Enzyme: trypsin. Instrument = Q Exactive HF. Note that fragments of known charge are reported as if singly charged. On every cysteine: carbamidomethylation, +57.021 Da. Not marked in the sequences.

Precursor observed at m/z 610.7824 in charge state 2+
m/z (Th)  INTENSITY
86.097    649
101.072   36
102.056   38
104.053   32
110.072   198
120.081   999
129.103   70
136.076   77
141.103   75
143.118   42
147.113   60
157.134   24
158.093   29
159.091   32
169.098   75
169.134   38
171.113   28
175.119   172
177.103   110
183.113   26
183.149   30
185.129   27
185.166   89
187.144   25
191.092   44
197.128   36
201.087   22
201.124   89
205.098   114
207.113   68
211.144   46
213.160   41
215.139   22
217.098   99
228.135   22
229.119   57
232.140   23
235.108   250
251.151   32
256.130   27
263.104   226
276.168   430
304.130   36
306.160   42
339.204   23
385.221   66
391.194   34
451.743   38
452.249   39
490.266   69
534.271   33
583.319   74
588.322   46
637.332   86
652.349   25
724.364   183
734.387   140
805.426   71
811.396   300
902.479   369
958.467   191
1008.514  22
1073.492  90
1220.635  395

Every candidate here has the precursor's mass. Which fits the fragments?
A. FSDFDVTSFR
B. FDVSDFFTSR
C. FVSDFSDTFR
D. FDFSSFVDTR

D, i.e. FDFSSFVDTR. Matching the b and y ions to the spectrum gives 4 for A, 4 for B, 2 for C and 10 for D.

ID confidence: firm, 99%
Peak identities:
immonium F 120.081
y1-NH3 158.093
y1 175.119
a2 235.108
b2 263.104
y2 276.168
y3 391.194
y4 490.266
y5 637.332
y6 724.364
y7 811.396
y8 958.467
y9 1073.492